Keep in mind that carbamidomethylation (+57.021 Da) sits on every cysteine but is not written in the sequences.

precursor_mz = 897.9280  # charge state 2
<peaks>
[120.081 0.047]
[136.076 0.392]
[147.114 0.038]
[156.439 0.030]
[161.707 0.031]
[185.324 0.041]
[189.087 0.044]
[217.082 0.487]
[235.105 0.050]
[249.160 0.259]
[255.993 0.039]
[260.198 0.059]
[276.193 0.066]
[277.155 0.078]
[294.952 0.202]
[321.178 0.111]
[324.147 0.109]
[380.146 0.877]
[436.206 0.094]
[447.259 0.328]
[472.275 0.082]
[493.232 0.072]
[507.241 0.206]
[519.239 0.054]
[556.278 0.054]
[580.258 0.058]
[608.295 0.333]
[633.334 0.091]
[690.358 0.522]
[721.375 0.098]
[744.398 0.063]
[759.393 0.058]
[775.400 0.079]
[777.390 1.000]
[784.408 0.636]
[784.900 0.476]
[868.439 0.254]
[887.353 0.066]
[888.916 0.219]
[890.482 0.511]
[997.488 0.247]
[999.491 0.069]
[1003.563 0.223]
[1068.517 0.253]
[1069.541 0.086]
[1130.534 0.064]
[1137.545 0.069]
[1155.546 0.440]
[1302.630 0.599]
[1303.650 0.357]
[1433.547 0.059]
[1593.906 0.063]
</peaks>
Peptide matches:
- SEYIFSAEFITADSSK, 99%
Mods: none | Precursor error: +3.1 ppm | Matched intensity: 48% | Cleavages seen: 13 of 15 | Organism: Homo sapiens | Observed mass: 1793.841 Da
Labelled peaks: 147.114 is y1 | 321.178 is y3 | 436.206 is y4 | 507.241 is y5 | 608.295 is y6 | 721.375 is y7 | 868.439 is y8 | 997.488 is y9 | 1068.517 is y10 | 1155.546 is y11 | 1302.630 is y12 | 217.082 is b2 | 380.146 is b3 | 493.232 is b4 | 1137.545 is y11-H2O | 189.087 is a2 | 888.916 is parent-H2O++ | 249.160 is internal YI-CO | 277.155 is internal YI | 120.081 is immonium F | 136.076 is immonium Y

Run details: Derived from Homo sapiens. The peptide ions were fragmented by HCD.